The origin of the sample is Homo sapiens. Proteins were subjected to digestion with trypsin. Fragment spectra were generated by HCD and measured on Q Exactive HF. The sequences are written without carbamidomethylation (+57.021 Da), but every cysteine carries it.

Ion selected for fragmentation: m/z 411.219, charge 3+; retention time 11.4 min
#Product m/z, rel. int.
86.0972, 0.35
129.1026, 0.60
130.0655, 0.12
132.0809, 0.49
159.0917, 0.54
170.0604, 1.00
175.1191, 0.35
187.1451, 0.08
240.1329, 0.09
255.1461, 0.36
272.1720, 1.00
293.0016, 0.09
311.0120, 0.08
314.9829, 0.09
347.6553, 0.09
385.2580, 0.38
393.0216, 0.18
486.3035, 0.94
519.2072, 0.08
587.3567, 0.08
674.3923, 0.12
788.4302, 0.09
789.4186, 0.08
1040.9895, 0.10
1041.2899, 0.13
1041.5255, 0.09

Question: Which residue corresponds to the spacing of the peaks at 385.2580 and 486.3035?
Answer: Gap 101.0455: threonine (T), residue mass 101.0477.

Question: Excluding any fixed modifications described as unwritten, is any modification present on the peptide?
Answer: Negative.

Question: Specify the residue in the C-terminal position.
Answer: R = arginine.

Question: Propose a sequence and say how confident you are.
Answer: WEKNSTTLPR (0.99)

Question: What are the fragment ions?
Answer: {"86.10": "Imm-L/I", "159.09": "Imm-W", "175.12": "y1", "255.15": "y2-NH3", "272.17": "y2", "385.26": "y3", "486.30": "y4", "587.36": "y5", "674.39": "y6", "788.43": "y7"}